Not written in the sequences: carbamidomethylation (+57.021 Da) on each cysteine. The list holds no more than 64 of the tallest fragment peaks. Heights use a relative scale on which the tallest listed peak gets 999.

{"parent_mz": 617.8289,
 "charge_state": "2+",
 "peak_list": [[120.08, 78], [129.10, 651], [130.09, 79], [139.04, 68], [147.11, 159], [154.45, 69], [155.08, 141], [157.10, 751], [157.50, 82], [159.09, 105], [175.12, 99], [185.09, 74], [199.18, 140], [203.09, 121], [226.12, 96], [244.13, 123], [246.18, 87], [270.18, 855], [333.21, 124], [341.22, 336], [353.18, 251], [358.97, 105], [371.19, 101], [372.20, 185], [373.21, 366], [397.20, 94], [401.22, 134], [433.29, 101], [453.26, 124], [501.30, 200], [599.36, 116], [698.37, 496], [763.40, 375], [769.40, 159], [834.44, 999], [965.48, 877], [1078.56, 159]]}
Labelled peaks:
- y7, 834.44
- y8, 965.48
- b2, 270.18
- b1, 157.10
- a1, 129.10
- y6, 763.40
- y3, 373.21
- y4, 501.30
- y1, 147.11
- y9, 1078.56
- b3, 401.22
- int. DK, 244.13
- int. MA, 203.09
- y1-17, 130.09
- imm F, 120.08
Leading candidate: [Carbamyl]-LLMAFDKPEK
Chance of being right: 0.90
Chemical formula: C56H91N13O16S | Calculated mass: 1233.6427 Da | Intensity explained: 65% | Cleavages seen: 7 of 9 | Protein: Nesprin-1-like isoform X1 (LOC113497210, A0A7E5VVT2) | Position in protein: 13088-13097 | Protein's organism: Trichoplusia ni

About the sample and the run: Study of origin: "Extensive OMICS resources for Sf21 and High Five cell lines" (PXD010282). Species listed for the study: Spodoptera frugiperda and Trichoplusia ni. Recorded for this sample: strain: High Five; material: cells; extract: tryptic peptides, high pH reversed-phase prefractionated; method: MaxQuant Andromeda peak list, HCD FTMS. Proteins were subjected to digestion with trypsin. Charge deconvolution was applied to those fragments whose charge was readable.